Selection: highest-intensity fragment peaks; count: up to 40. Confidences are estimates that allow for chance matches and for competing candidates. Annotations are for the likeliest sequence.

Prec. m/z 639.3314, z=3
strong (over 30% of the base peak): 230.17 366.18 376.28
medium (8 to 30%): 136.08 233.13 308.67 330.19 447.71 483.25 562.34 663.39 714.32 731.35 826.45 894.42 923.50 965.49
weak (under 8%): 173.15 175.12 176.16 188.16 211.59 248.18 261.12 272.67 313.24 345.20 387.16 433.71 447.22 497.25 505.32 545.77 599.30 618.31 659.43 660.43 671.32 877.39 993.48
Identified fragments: 136.08: imm Y; 230.17: tag ion; 233.13: PY-CO internal; 261.12: PY internal; 308.67: b3++; 345.20: b1+; 366.18: b4++; 376.28: y1+; 387.16: RDD internal; 447.71: b5++; 497.25: b6++; 505.32: y2+; 545.77: b7++; 562.34: y3+; 599.30: b3-NH3+; 663.39: y4+; 714.32: b4-NH3+; 731.35: b4+; 826.45: y5+; 877.39: b5-NH3+; 894.42: b5+; 923.50: y6+; 965.49: a6+; 993.48: b6+
Top candidate: (+229.16)-DRDDYVPYTGEK(+229.16)
Confidence: 0.99
Mods: a TMT 6/10/11-plex tag on the N-terminus and a TMT 6/10/11-plex tag on K12
Monoisotopic mass: 1914.9729 Da
Precursor mass error: -0.3 ppm
Cleavages seen: 10 of 11
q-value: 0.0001
Source protein: Tropomodulin-3 (Tmod3, Q9JHJ0)
Position in protein: 82-93
Observed mass: 1914.972 Da

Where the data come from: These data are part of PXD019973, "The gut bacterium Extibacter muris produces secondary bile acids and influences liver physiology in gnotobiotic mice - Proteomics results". Biological source: Mus musculus. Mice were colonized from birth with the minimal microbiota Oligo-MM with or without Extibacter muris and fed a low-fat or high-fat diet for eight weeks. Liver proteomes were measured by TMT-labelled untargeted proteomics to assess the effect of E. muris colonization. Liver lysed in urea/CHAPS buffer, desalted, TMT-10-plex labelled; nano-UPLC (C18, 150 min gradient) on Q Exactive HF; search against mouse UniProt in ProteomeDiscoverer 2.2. Conditions of this sample: material: liver. Protein digestion was performed with trypsin. Instrument of acquisition: Q Exactive HF.